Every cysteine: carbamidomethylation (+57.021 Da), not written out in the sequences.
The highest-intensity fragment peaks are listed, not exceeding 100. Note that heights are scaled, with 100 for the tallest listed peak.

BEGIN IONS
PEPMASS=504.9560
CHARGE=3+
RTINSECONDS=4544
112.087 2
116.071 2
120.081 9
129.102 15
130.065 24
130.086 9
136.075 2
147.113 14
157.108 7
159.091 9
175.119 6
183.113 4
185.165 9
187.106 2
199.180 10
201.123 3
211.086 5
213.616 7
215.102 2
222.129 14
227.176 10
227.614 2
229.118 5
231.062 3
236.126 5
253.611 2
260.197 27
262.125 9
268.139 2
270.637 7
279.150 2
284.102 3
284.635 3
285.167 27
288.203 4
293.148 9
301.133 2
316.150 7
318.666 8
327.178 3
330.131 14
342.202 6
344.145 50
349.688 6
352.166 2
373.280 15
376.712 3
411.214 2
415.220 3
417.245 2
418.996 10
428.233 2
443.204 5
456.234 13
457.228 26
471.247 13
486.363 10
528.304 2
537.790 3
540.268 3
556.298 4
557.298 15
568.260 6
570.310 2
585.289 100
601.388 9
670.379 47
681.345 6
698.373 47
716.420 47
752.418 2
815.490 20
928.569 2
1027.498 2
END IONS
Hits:
  RQWNLVDDILLK 99%
Modified residues: none
Molecular formula: C69H113N19O19
Theoretical neutral mass: 1511.8460 Da
Mass error: +0.1 ppm
Intensity explained: 74%
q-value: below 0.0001
Source protein: 1,4-alpha-glucan branching enzyme (DPMN_007701, A0A9D4MWN9)
Protein positions: 548-559
Measured neutral mass: 1511.846 Da
Marked peaks: b4 (585.289), internal DDI (344.145), a5 (670.379), b5 (698.373), y6 (716.420), b2 (285.167), y2 (260.197), internal DDIL (457.228), y7 (815.490), y1-H2O (129.102), y3 (373.280), y1 (147.113), internal VDD (330.131), b3 (471.247), y4 (486.363), internal IL-CO (199.180), internal IL (227.176), imm(W) (159.091), b4 2+ (293.148), y1-NH3 (130.086), y5 (601.388), internal DIL (342.202), b5 2+ (349.688), b4-NH3 (568.260), b5-NH3 (681.345), b3 2+ (236.126), internal DI (229.118), internal DD (231.062), b4-NH3 2+ (284.635), internal DI-CO (201.123), b8 (1027.498), b2-NH3 (268.139), internal VD (215.102), b3-NH3 2+ (227.614), y8 (928.569), imm(R-NH3) (112.087), internal VD-CO (187.106)

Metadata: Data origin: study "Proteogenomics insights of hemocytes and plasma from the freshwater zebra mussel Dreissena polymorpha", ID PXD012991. Species sampled: Dreissena polymorpha. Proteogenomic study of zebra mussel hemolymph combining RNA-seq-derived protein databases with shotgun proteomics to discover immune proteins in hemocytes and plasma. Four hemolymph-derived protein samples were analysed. Proteins were cut into peptides with trypsin. Spectra from Q Exactive.